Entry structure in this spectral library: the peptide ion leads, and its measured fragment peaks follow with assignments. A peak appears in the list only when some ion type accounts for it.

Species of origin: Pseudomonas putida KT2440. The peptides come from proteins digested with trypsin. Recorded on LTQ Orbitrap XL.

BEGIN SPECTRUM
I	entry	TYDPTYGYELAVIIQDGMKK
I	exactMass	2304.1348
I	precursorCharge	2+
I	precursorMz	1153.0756
MZ, RA [%], annotation
1727.9097, 20, y15
1564.8340, 100, y14
1507.8098, 21, y13
1344.7538, 35, y12
1215.7112, 28, y11
1102.6287, 52, y10
1031.5873, 28, y9
963.5051, 90, y17^2+
932.5184, 56, y8
819.4417, 40, y7
741.3124, 13, b6
706.3521, 21, y6
463.2682, 23, y4
380.1437, 30, b3
237.1226, 28, a2
END SPECTRUM
Est. probability: 0.99

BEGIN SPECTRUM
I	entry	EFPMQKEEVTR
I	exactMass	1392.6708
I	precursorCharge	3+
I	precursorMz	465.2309
MZ, RA [%], annotation
889.4706, 14, y7
761.4177, 28, y6
633.3167, 28, y5
559.2861, 67, y9^2+
510.7603, 41, y8^2+
504.2780, 10, y4
436.7285, 22, y7-NH3^2+
436.2342, 26, y7-H2O^2+
375.2364, 9, y3
373.1938, 100, y9^3+
249.1235, 60, a2
229.0991, 4, int(PM)
201.1055, 25, int(PM-CO)
175.1194, 17, y1
120.0810, 60, Imm-F
END SPECTRUM
Est. probability: 0.99